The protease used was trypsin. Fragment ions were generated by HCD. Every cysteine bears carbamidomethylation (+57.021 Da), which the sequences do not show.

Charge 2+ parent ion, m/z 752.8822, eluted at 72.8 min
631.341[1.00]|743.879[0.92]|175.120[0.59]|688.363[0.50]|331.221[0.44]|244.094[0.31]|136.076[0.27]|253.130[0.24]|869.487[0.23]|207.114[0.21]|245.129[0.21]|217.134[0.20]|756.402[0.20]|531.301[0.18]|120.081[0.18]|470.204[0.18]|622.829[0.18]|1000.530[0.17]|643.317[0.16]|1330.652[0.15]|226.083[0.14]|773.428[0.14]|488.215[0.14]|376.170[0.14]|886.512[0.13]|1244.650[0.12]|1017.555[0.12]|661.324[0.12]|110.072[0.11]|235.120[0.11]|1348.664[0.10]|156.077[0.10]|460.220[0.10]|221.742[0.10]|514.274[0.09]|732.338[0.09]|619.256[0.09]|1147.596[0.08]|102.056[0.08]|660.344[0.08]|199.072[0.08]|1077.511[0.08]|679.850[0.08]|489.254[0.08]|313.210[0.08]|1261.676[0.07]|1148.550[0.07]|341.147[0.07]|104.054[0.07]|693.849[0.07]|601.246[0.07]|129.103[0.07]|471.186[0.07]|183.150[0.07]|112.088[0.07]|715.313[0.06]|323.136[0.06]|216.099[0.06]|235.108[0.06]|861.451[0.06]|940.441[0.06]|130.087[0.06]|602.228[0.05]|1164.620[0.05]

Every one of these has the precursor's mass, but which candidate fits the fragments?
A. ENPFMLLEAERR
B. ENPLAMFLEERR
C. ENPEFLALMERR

Selected: A, ENPFMLLEAERR. Matched b and y fragment ions: 17 for A, 9 for B and 9 for C.

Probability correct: 99%
Fragment matches: 631.341 (y10^2+); 743.879 (precursor-H2O^2+); 175.120 (y1); 688.363 (y11^2+); 331.221 (y2); 244.094 (b2); 869.487 (y7-NH3); 245.129 (internal PF); 217.134 (internal PF-CO); 756.402 (y6-NH3); 531.301 (y4); 120.081 (immonium F); 470.204 (b4-H2O); 622.829 (y10-NH3^2+); 1000.530 (y8-NH3); 643.317 (y5-NH3); 1330.652 (b11); 226.083 (b2-H2O); 773.428 (y6); 488.215 (b4); 376.170 (internal PFM); 886.512 (y7); 1244.650 (y10-NH3); 1017.555 (y8); 460.220 (a4); 514.274 (y4-NH3); 732.338 (b6); 619.256 (b5); 1147.596 (y9-NH3); 102.056 (a1); 660.344 (y5); 679.850 (y11-NH3^2+); 489.254 (internal PFML); 313.210 (y2-H2O); 1261.676 (y10); 341.147 (b3); 104.054 (immonium M); 601.246 (b5-H2O); 471.186 (b4-NH3); 112.088 (immonium R-NH3); 715.313 (b6-NH3); 323.136 (b3-H2O); 216.099 (a2); 602.228 (b5-NH3); 1164.620 (y9)